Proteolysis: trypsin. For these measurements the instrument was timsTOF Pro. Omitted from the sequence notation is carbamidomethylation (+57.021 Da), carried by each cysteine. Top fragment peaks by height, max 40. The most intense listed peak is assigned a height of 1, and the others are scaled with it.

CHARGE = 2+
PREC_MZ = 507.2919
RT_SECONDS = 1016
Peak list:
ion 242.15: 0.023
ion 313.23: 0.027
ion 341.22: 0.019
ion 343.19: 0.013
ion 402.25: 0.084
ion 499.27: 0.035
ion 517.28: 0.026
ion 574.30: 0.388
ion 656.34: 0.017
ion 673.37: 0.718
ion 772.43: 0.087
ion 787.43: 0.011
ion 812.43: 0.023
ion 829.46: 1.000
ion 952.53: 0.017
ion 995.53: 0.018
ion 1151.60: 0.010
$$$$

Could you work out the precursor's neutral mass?
The value is 1012.569 Da, the product of (m/z − 1.00728) and 2.

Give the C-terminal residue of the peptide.
Residue: arginine (R).

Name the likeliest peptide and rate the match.
AIGVVGDAGVR, probability 99%

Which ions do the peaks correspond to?
402.25 y4, 517.28 y5, 574.30 y6, 673.37 y7, 772.43 y8, 829.46 y9, 242.15 b3, 341.22 b4, 499.27 y5-H2O, 656.34 y7-NH3, 812.43 y9-NH3, 313.23 a4

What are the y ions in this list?
y4, y5, y6, y7, y8 and y9.

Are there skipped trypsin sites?
Zero missed sites.